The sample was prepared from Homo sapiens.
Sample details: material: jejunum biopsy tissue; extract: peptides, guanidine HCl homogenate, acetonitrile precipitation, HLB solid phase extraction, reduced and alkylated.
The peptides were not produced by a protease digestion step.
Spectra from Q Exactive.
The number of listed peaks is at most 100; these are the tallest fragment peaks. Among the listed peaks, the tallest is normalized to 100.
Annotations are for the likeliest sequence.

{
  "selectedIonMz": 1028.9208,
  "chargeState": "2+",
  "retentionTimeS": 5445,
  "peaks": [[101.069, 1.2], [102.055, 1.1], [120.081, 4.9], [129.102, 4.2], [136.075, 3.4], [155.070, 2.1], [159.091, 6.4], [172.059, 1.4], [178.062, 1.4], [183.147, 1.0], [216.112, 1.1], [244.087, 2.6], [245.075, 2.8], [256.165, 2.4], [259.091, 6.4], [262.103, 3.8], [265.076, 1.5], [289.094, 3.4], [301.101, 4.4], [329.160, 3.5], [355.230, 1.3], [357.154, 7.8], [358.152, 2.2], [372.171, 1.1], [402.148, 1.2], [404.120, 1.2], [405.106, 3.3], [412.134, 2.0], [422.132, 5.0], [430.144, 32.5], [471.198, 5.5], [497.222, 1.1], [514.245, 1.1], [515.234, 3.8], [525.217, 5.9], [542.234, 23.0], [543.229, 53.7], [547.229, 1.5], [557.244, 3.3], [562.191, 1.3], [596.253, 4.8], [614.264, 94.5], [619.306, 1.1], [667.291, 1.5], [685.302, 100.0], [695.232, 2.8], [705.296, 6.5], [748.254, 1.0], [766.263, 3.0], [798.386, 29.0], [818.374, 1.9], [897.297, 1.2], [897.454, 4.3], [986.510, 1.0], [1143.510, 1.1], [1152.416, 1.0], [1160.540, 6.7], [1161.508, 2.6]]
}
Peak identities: 136.075 [Imm-Y] | 159.091 [Imm-W] | 245.075 [y2-17] | 262.103 [y2] | 329.160 [a3] | 357.154 [b3] | 358.152 [GWN internal] | 404.120 [y3-18] | 405.106 [y3-17] | 422.132 [y3] | 471.198 [b4] | 542.234 [b5] | 562.191 [y5-18] | 695.232 [y6] | 705.296 [b6] | 748.254 [y7-18] | 766.263 [y7] | 818.374 [b7] | 897.297 [y8] | 1143.510 [b10-17] | 1160.540 [b10]
Sequences that fit: {"[Acetyl]-AGWNAYIDNLMADGTC[Carbamidomethyl]QD": 0.99}
Formula: C86H125N23O32S2
Calculated monoisotopic mass: 2055.8302 Da
Explained intensity: 19%
From protein: Profilin-1 (PFN1, P07737)
Order taken from the database: A1-W3, D8-L10, D13-T15, Q17-D18